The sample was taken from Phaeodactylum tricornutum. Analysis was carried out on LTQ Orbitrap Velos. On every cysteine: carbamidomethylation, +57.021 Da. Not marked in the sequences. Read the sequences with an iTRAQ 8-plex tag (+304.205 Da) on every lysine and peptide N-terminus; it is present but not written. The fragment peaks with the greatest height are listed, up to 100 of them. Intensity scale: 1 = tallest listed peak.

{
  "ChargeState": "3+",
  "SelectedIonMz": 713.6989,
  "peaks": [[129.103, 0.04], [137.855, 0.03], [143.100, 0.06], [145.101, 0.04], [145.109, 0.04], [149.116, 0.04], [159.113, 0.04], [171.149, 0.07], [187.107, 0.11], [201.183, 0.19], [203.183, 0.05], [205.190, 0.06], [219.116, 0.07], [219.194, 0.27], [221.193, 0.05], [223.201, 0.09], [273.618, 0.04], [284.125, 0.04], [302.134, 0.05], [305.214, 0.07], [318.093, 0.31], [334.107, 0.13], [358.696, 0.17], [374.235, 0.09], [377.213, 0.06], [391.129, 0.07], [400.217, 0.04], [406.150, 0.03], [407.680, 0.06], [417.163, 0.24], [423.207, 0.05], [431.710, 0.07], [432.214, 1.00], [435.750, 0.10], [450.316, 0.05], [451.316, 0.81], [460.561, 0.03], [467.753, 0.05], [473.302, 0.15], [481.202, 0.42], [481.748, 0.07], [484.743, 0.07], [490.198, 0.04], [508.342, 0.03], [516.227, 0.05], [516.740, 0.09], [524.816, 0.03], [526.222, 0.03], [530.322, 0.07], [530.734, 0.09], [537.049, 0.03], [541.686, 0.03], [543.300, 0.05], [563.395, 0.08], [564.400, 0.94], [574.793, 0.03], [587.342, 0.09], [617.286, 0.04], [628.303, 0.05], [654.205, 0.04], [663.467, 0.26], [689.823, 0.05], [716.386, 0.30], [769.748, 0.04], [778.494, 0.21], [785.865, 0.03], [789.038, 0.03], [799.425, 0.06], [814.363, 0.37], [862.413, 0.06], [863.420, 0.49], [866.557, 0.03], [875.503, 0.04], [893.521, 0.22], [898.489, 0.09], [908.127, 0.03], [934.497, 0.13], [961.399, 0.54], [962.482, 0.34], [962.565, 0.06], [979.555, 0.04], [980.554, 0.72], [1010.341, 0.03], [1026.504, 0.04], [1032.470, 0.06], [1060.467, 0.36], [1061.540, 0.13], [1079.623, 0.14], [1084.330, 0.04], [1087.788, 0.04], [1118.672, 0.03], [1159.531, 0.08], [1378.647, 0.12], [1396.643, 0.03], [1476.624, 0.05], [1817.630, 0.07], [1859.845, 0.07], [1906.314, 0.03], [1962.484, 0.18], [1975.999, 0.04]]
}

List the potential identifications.
S[+79.9663]VGGEM[+15.9949]VVSDDVLK (confident)

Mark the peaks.
y2 (564.400); y1 (451.316); y6 (980.554); b6 (961.399); b6-H3PO4 (863.420); b5 (814.363); b7 (1060.467); b7-H3PO4 (962.482); int SDD (318.093); b5-H3PO4 (716.386); y3 (663.467); int VSDD (417.163); y5 (893.521); y4 (778.494); b2-H3PO4 (473.302); y7 (1079.623); int GEM[+15.9949] (334.107); b11-H3PO4 (1378.647); int VS (187.107); b4-H3PO4 (587.342); b8 (1159.531); b3-H3PO4 (530.322); tag ion (305.214); int GGEM[+15.9949] (391.129); a7 (1032.470); b11 (1476.624); int VSD (302.134); b3 (628.303); int VS-CO (159.113); int VSD-H2O (284.125); y5-H2O (875.503)

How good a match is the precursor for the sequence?
Referenced to the computed m/z of 713.7003, the error is -2.0 ppm.